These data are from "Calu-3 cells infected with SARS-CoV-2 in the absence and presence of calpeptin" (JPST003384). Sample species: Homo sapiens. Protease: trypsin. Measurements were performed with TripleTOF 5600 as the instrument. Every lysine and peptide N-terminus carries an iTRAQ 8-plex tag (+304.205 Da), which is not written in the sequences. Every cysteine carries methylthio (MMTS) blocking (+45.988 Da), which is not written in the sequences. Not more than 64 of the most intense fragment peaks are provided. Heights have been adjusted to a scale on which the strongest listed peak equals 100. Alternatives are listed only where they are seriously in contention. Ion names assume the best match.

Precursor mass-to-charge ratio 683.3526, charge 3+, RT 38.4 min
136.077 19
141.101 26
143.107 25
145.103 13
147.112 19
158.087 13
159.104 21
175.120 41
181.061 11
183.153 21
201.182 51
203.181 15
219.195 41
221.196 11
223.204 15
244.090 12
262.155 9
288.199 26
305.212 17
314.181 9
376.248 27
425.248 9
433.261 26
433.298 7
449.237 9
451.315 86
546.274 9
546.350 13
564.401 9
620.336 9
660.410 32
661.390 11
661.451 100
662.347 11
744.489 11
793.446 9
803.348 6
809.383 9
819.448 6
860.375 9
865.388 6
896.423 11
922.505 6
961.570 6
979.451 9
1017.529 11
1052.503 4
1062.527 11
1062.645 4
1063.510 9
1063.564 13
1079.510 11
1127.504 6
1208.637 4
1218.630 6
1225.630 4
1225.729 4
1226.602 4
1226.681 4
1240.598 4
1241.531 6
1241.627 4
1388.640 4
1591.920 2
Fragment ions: 451.315 -> y1 +K; 564.401 -> y2 +I; 661.451 -> y3 +P; 620.336 -> y8++; 1388.640 -> y9 +C; 376.248 -> b1 +A; 433.261 -> b2 +G; 546.350 -> b3 +L; 809.383 -> b5 +NC; 896.423 -> b6 +S; 744.489 -> y4-CH4SO; 979.451 -> b7-H2O; 305.212 -> whole tag
Rank 1: AGLNCSTENM(ox)PIK, probability 99%
Formula: C71[13C]14H146N22[15N]2O27S3; Precursor mass error: -0.1 ppm; Share of listed intensity explained: 34%; Bond coverage: 9 of 12; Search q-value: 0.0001; Protein: Eukaryotic translation initiation factor 2 subunit 1 (EIF2S1, P05198); Measured neutral mass: 2047.036 Da; Stretches of unproven order: T7-M10